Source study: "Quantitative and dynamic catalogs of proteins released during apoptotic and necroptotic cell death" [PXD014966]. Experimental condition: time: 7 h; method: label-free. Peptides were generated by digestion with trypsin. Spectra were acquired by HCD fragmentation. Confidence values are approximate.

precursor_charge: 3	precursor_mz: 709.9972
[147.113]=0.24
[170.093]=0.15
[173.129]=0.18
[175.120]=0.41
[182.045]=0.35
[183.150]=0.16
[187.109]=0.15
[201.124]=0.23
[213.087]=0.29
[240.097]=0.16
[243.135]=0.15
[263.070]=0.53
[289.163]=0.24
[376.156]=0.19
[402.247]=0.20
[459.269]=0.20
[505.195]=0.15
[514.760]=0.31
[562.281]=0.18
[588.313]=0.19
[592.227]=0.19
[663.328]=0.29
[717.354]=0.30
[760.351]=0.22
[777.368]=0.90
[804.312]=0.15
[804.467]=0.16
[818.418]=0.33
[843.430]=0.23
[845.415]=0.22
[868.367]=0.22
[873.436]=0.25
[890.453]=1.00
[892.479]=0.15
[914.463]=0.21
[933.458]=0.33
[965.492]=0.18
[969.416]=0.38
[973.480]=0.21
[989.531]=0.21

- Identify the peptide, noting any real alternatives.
  DM(ox)LESPDFSTVLNTC(cam)LNR [very high]

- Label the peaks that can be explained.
  175.120 is y1; 289.163 is y2; 402.247 is y3; 562.281 is y4; 663.328 is y5; 777.368 is y6; 890.453 is y7; 989.531 is y8; 933.458 is y16(2+); 263.070 is b2; 376.156 is b3; 505.195 is b4; 592.227 is b5; 804.312 is b7; 760.351 is y6-NH3; 873.436 is y7-NH3; 173.129 is int TV-CO; 201.124 is int TV; 213.087 is int PD; 243.135 is int LE
Likely interfering peptide: TPM(ox)GIVLDALEQQEEGINR (3+, m/z 710.36): 459.269 is y4; 588.313 is y5; 717.354 is y6; 843.430 is b8; 845.415 is y7; 914.463 is b9